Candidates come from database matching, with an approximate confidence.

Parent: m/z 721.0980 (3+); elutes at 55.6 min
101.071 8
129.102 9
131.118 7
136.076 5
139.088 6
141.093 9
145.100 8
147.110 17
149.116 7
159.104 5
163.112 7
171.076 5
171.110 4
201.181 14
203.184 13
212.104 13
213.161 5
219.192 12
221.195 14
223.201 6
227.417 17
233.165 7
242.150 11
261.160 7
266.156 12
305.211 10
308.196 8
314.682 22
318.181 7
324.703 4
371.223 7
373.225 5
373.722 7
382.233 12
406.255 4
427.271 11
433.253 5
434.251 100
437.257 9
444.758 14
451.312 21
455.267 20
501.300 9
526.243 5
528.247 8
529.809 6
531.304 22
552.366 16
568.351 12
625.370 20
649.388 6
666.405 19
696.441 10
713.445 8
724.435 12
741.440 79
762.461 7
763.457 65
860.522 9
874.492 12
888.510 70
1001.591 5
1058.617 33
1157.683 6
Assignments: 451.312 y1 +K[iTRAQ8plex], 552.366 y2 +T, 666.405 y3 +N, 763.457 y4 +P, 382.233 y4²⁺, 434.251 b1 +[iTRAQ8plex]-E, 531.304 b2 +P, 741.440 b4 +PL, 888.510 b5 +F, 1001.591 b6 +L, 1058.617 b7 +G, 1157.683 b8 +V, 649.388 y3-NH3, 324.703 y3-H2O²⁺, 373.225 y4-H2O²⁺, 373.722 y4-NH3²⁺, 874.492 y5-NH3, 437.257 y5-H2O²⁺, 406.255 a1, 713.445 a4, 212.104 int. PN, 233.165 int. LF-CO, 242.150 int. LQ, 261.160 int. LF, 308.196 int. PPL, 318.181 int. FLG, 625.370 int. PPLFLG, 101.071 immonium Q, 305.211 intact tag
Rank 1: [iTRAQ8plex]-EPPLFLGVLQPNTK[iTRAQ8plex]
Estimated probability: 99%
Alternatives: none
Molecular formula: C87[13C]14H165N23[15N]2O26 | Theoretical neutral mass: 2160.2768 Da | Precursor mass error: -2.1 ppm | Explained intensity: 64% | Bond coverage: 11 of 13 | Stretches of unproven order: P3-L4, L9-Q10

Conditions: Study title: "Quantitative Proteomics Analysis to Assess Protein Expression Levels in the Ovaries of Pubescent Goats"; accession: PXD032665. Sample from Capra hircus. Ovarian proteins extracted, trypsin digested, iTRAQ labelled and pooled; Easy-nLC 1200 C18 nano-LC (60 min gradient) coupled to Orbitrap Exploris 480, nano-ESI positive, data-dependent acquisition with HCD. Recorded for this sample: strain: Anhui white goat; material: ovary; itraq mix: prepubertal and pubertal ovaries. The proteins had been digested by trypsin.